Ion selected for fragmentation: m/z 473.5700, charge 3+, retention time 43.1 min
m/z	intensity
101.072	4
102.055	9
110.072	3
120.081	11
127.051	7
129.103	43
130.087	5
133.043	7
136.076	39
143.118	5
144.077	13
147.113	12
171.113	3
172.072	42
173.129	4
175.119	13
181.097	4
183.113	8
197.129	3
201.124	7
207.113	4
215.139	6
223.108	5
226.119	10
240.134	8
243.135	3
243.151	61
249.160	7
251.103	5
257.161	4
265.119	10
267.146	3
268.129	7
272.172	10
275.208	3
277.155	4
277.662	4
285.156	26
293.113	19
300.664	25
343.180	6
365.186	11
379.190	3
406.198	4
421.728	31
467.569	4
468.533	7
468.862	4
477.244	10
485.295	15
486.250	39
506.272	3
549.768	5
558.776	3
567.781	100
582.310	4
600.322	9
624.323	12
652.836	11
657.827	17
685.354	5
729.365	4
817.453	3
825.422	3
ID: NGLYEIEN[Deamidated]GRPR - highly likely
Mods: deamidation on N8
Elemental formula: C60H95N19O21
Calculated monoisotopic mass: 1417.6950 Da
Error: -4.8 ppm
Explained intensity: 72%
Bond coverage: 10 of 11
Observed mass: 1417.688 Da
Ion assignments:
101.072	4	unknown
102.055	9	imm E
110.072	3	unknown
120.081	11	unknown
127.051	7	unknown
129.103	43	unknown
130.087	5	unknown
133.043	7	unknown
136.076	39	imm Y
143.118	5	internal-GL-CO
144.077	13	a2+
147.113	12	unknown
171.113	3	internal-GL
172.072	42	b2+
173.129	4	unknown
175.119	13	y1+
181.097	4	unknown
183.113	8	unknown
197.129	3	unknown
201.124	7	unknown
207.113	4	unknown
215.139	6	internal-EI-CO
223.108	5	unknown
226.119	10	unknown
240.134	8	unknown
243.135	3	internal-EI
243.151	61	y4++
249.160	7	internal-LY-CO
251.103	5	unknown
257.161	4	a3+
265.119	10	internal-YE-CO
267.146	3	b3-H2O+
268.129	7	b3-NH3+
272.172	10	y2+
275.208	3	unknown
277.155	4	internal-LY
277.662	4	unknown
285.156	26	b3+
293.113	19	internal-YE
300.664	25	y5++
343.180	6	unknown
365.186	11	y6++
379.190	3	unknown
406.198	4	internal-LYE
421.728	31	y7++
467.569	4	precursor-H2O+++
468.533	7	unknown
468.862	4	unknown
477.244	10	y8-H2O++
485.295	15	y4+
486.250	39	y8++
506.272	3	unknown
549.768	5	unknown
558.776	3	y9-H2O++
567.781	100	y9++
582.310	4	unknown
600.322	9	y5+
624.323	12	y10++
652.836	11	y11++
657.827	17	unknown
685.354	5	unknown
729.365	4	y6+
817.453	3	unknown
825.422	3	y7-NH3+

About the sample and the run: Sample: Homo sapiens. Experimental condition: strain: K562; material: cytoplasmic fraction; extract: total protein; method: nanoLC-MS/MS Q Exactive Plus, data-dependent. Digestion enzyme: trypsin. Fragmentation = HCD.